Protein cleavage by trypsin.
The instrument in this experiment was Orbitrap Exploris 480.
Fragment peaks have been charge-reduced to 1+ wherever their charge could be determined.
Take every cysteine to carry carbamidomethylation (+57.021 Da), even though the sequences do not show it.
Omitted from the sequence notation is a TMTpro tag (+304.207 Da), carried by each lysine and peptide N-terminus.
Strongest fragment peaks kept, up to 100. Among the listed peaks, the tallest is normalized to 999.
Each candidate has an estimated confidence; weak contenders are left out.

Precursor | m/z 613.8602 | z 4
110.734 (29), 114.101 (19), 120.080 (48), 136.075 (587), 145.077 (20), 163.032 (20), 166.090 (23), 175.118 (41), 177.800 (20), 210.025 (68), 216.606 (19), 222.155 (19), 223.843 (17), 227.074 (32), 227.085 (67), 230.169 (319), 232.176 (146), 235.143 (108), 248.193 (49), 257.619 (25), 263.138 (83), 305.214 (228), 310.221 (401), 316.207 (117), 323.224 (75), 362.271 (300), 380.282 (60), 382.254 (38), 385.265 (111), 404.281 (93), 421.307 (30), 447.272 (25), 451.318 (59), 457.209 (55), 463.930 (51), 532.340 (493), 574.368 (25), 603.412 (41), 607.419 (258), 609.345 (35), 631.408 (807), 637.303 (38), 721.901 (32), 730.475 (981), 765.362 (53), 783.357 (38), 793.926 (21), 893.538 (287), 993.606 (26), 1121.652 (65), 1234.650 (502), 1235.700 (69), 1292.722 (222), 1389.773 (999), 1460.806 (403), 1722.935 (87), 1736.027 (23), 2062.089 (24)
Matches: {"VQVVYVAPGNGGTALDKR": "99%"}
PTMs: only the fixed ones | Precursor mass error: +0.9 ppm | Explained intensity: 66% | Order not fixed by the main ion series: G11-D16
Fragment ions: {"y1": 175.118, "y2": 607.419, "y8": 1121.652, "y9": 1235.700, "y10": 1292.722, "y11": 1389.773, "y11^3": 463.930, "y12": 1460.806, "y14": 1722.935, "b1": 404.281, "b2": 532.340, "b3": 631.408, "b4": 730.475, "b5": 893.538, "y12-H2O^2": 721.901, "a3": 603.412, "int VY-CO": 235.143, "int VY": 263.138, "immonium Y": 136.075, "intact tag": 305.214}